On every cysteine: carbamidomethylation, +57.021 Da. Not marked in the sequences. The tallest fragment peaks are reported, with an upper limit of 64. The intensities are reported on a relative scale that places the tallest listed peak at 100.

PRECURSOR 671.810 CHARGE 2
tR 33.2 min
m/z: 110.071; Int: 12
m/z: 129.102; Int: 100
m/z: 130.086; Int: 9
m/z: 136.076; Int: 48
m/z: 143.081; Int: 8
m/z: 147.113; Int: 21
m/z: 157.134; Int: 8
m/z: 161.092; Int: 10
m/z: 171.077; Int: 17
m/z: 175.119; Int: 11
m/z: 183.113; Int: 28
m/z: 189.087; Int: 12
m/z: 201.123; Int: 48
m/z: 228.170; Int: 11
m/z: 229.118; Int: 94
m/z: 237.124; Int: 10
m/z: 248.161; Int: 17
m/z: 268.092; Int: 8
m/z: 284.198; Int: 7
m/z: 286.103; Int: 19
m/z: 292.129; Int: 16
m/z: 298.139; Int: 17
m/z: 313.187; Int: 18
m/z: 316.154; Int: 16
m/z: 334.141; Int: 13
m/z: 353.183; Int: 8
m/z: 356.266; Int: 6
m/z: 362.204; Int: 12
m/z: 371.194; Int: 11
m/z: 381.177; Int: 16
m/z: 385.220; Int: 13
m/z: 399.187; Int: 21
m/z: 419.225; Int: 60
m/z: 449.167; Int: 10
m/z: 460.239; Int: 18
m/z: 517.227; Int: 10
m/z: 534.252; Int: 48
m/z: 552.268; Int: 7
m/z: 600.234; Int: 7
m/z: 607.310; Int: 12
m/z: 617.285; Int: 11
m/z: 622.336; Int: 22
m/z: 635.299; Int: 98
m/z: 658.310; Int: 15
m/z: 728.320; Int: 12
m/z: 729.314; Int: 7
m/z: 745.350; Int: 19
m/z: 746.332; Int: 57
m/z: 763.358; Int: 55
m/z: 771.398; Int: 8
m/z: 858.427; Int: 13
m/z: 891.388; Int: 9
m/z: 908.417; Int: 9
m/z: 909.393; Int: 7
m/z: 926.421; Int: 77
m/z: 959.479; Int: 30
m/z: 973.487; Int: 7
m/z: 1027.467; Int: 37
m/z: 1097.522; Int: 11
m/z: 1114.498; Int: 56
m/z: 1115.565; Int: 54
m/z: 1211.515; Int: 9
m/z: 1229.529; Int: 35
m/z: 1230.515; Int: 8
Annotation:
147.11 → y(1) +K
248.16 → y(2) +T
362.20 → y(3) +N
419.23 → y(4) +G
534.25 → y(5) +N[Deamidated]
635.30 → y(6) +T
763.36 → y(7) +Q
926.42 → y(8) +Y
1027.47 → y(9) +T
1114.50 → y(10) +S
1229.53 → y(11) +D
229.12 → b(2) +LD
316.15 → b(3) +S
129.10 → y(1)-H2O
130.09 → y(1)-NH3
517.23 → y(5)-NH3
617.29 → y(6)-H2O
745.35 → y(7)-H2O
746.33 → y(7)-NH3
908.42 → y(8)-H2O
909.39 → y(8)-NH3
1211.52 → y(11)-H2O
298.14 → b(3)-H2O
399.19 → b(4)-H2O
201.12 → a(2)
161.09 → ST-CO internal
171.08 → ST-H2O internal
189.09 → ST internal
292.13 → YQ internal
136.08 → imm. Y
Possible peptides:
  LDSTYQTN[Deamidated]GNTK	0.99
Modified residues: deamidation on N8 | Chemical formula: C55H87N15O24 | Explained intensity: 70% | Bond coverage: 11 of 11 | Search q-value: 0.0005 | From protein: Torsin-1A-interacting protein 1 (Tor1aip1, Q921T2) | Position in protein: 204-215 | Protein's organism: Mus musculus | Order taken from the database: none

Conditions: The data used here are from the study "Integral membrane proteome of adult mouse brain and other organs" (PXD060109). This one is from Mus musculus. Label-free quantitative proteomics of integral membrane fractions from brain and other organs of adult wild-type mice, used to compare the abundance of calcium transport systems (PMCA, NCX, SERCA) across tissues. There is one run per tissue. The protease here was trypsin.